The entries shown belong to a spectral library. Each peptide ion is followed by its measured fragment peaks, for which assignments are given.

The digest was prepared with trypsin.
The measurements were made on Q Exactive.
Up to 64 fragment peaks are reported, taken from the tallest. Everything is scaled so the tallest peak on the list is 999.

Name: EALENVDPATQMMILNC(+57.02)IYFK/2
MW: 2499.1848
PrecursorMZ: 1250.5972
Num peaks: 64
129.102 213 y1-H2O+
130.086 143 y1-NH3+
147.113 331 y1+
169.097 243 PA internal
173.092 268 a2+
183.076 213 b2-H2O+
186.123 236 NV-CO internal
197.128 275
199.071 233
201.087 999 b2+
214.118 300 NV internal
215.139 149 LE-CO internal
226.082 297 EN-H2O internal
230.113 230 TQ internal
243.133 657 LE internal
244.093 503 EN internal
252.134 197 PAT-H2O internal
253.082 143
268.165 233
270.145 187 PAT internal
274.122 154 C(+57.02)I internal
275.080 222 NC(+57.02) internal
280.129 193
283.143 157
294.181 407 y2+
296.160 540 b3-H2O+
297.156 375
310.212 173
314.171 458 b3+
325.151 256 ENV-H2O internal
329.145 199 NVD internal
343.163 180 ENV internal
357.177 503 LEN internal
357.246 155
380.192 163
388.165 450 LNC(+57.02) internal
393.252 214
398.203 356 PATQ internal
425.203 195 b4-H2O+
443.214 234 b4+
457.245 643 y3+
501.249 167 ILNC(+57.02) internal
512.233 207
521.307 151
529.244 361 PATQM internal
539.320 179
540.230 260 b5-NH3+
557.255 151 b5+
570.329 188 y4+
611.303 143
638.313 209 b6-H2O+
644.269 209
656.326 148 b6+
660.284 377 PATQMM internal
730.359 329 y5+
773.368 284
775.308 218
844.403 513 y6+
888.394 177
957.487 475 y7+
1070.568 225 y8+
1201.610 173 y9+
1332.652 151 y10+
1729.849 281 y14+
Confidence: 99%

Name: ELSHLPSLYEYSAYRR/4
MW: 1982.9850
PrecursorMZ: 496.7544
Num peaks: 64
120.081 207
129.102 181
130.086 29
136.076 999 imm(Y)
143.118 31
147.113 56
157.097 36 PS-CO internal
167.081 33 PS-H2O internal
169.098 26
173.128 43 LS-CO internal
175.119 260 y1+
185.092 31 PS internal
186.124 42
187.144 32
197.103 60 SH-CO internal
197.129 73
199.180 32
201.123 50 LS internal
202.087 37
215.139 67 a2+
223.156 28 HL-CO internal
225.098 126 SH internal
247.108 62
249.159 46
251.103 34 YS internal
251.150 38 HL internal
265.118 211 YE-CO internal
293.113 113 YE internal
294.182 26
326.679 68 y5++
338.182 78 LSH internal
403.207 37
408.212 255 y6++
421.219 204
431.203 70
446.275 40
449.214 475 b4-H2O+
463.728 89 y7-H2O++
467.228 36 b4+
472.733 250 y7++
477.258 46 y3-NH3+
534.304 160
548.295 63 y4-NH3+
554.264 368 y8++
562.299 314 b5-H2O+
580.305 35 b5+
593.307 26
610.805 56 y9++
614.371 32
635.327 141 y5-NH3+
641.309 29
652.350 43 y5+
654.324 87 y10++
659.317 42
702.850 79 y11++
728.372 85
746.384 67 b7-H2O+
766.416 27
770.350 29
798.388 113 y6-NH3+
828.344 40
927.433 62 y7-NH3+
942.384 40
951.426 31
Confidence: 99%

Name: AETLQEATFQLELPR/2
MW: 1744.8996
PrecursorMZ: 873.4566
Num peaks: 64
120.081 232 imm(F)
129.102 166
131.118 83
136.076 184
155.081 108
169.134 83
173.092 360 a2+
173.129 66
175.119 441 y1+
187.144 686 TL-CO internal
195.076 72
197.128 101 TL-H2O internal
201.087 999 b2+
201.122 106
213.087 208
215.139 446 TL internal
225.123 84
230.113 72 QE-CO internal
233.128 72
240.098 97 QE-H2O internal
241.082 98
242.150 250 LQ internal
255.145 309 y2-NH3+
258.108 333 QE internal
262.150 122
266.114 81
272.171 839 y2+
276.134 104 FQ internal
280.165 69
284.124 948 b3-H2O+
302.134 929 b3+
312.119 120
326.170 121
329.145 158 QEA internal
343.198 163 TLQ internal
354.166 77
368.227 74 y3-NH3+
369.212 206
371.192 170 LQE internal
385.255 632 y3+
387.223 71 a4+
395.156 137
397.207 242 b4-H2O+
412.183 72
413.168 98
415.218 77 b4+
514.298 271 y4+
525.267 66 b5-H2O+
627.385 311 y5+
645.323 82
657.346 72 y11-H2O++
672.328 92
738.426 76
755.441 292 y6+
902.509 462 y7+
1003.556 679 y8+
1056.584 71 y9-H2O+
1074.593 882 y9+
1185.626 133 y10-H2O+
1203.636 840 y10+
1313.688 128 y11-H2O+
1314.676 317 y11-NH3+
1331.706 555 y11+
1444.782 89 y12+
Confidence: 99%

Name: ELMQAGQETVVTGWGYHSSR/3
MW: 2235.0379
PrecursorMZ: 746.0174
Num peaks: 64
120.081 330
128.107 212
129.066 119 AG internal
129.102 516
130.087 145
136.076 999 imm(Y)
147.113 215
149.075 160
159.092 248 imm(W)
169.098 149
169.133 243
173.129 127 TV-CO internal
175.119 644 y1+
183.149 514
185.092 173
186.087 229 GQ internal
197.128 377
201.124 217 TV internal
211.144 173
213.087 180
215.139 930 a2+
216.098 315
225.123 197 b2-H2O+
229.119 99
233.129 276
240.134 110
243.133 447 b2+
257.124 151 QAG internal
258.109 105 QE internal
260.107 308 MQ internal
261.124 281
312.155 101
314.114 120
349.184 165 y3+
356.162 183 b3-H2O+
358.159 152
389.251 115
469.215 99 y4-NH3+
486.241 218 y4+
518.294 442
525.744 110 y9++
649.306 92 y5+
650.800 167
651.301 379
706.325 374 y6+
756.843 173
757.342 378
806.879 92
807.373 232
816.473 112
848.392 101
848.890 178
892.416 154 y7+
893.404 91
898.920 338
899.420 542
931.417 154 y8-H2O+
949.425 492 y8+
955.459 150
955.966 250
1050.476 802 y9+
1149.543 589 y10+
1248.612 219 y11+
1349.663 196 y12+
Confidence: 99%